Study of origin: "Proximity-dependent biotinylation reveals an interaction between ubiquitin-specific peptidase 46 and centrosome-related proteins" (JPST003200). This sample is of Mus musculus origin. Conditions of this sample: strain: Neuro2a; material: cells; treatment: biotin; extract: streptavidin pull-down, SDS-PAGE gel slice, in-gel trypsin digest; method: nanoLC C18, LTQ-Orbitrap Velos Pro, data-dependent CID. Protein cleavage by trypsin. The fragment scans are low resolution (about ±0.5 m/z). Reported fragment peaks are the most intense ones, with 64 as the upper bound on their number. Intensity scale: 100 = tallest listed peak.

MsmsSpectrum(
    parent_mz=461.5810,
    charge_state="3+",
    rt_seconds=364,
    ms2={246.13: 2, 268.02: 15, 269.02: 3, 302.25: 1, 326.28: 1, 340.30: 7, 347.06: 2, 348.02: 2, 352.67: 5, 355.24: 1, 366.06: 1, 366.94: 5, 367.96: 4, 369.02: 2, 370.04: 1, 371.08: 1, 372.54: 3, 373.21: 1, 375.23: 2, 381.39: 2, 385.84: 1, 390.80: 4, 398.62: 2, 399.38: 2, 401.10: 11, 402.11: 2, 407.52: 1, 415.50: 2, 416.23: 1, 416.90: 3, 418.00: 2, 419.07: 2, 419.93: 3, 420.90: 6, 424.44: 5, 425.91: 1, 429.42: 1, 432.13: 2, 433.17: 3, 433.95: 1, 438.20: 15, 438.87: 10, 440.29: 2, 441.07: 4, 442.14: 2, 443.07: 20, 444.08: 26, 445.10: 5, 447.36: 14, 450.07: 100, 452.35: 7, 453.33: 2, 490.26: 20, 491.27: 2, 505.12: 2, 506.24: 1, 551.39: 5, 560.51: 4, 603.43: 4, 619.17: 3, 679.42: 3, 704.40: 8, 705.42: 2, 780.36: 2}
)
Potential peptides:
  KPEPVQTLDEAR (confident)
Mods: none; Molecular formula: C59H99N17O21; Precursor error: +0.7 ppm; Cleavages seen: 6 of 11; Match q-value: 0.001; From protein: WD repeat domain-containing protein 83 (Wdr83, Q9DAJ4); Observed mass: 1381.721 Da
Peak annotations: b_6(2+) = 340.30, y_3 = 375.23, b_7(2+) = 390.80, y_7(2+) = 416.90, b_8-18(2+) = 438.20, b_8(2+) = 447.36, b_4 = 452.35, b_4 M+1 = 453.33, y_4 = 490.26, y_4 M+1 = 491.27, b_5 = 551.39, y_5 = 603.43, b_6 = 679.42, y_6 = 704.40, y_6 M+1 = 705.42